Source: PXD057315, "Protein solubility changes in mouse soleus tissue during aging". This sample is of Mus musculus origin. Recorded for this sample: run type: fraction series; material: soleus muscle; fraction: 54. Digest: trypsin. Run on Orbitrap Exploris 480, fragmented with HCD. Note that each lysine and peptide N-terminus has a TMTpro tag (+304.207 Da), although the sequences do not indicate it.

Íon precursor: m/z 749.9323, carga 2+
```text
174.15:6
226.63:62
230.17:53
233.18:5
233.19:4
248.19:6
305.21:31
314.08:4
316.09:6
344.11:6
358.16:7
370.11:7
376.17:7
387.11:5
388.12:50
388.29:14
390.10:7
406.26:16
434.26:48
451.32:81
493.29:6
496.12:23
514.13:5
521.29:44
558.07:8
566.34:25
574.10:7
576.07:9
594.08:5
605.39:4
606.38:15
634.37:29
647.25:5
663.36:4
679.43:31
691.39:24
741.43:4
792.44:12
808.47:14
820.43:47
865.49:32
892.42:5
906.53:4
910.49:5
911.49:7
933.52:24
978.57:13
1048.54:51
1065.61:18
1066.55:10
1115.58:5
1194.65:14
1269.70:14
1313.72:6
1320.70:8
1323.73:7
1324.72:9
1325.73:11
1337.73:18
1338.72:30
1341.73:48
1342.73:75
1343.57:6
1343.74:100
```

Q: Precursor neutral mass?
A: 1497.850 Da, where the mass equals 2 times (m/z − 1.00728).

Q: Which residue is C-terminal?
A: Residue: lysine (K).

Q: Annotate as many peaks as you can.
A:
- 451.32: y1+ +K
- 566.34: y2+ +D
- 679.43: y3+ +L
- 808.47: y4+ +E
- 865.49: y5+ +G
- 978.57: y6+ +L
- 1065.61: y7+ +S
- 434.26: b1+ +E
- 521.29: b2+ +S
- 634.37: b3+ +L
- 691.39: b4+ +G
- 820.43: b5+ +E
- 933.52: b6+ +L
- 1048.54: b7+ +D
- 406.26: a1+
- 493.29: a2+
- 606.38: a3+
- 792.44: a5+
- 358.16: int ELD
- 305.21: whole tag

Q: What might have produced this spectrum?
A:
1. ESLGELDK: 0.99

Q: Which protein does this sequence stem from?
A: Utrophin (Utrn, E9Q6R7), residues 1351 to 1358.

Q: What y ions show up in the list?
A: y1, y2, y3, y4, y5, y6 and y7.

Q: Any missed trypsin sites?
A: Zero missed sites.

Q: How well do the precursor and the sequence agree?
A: The computed m/z is 749.9341; the error is therefore -2.3 ppm.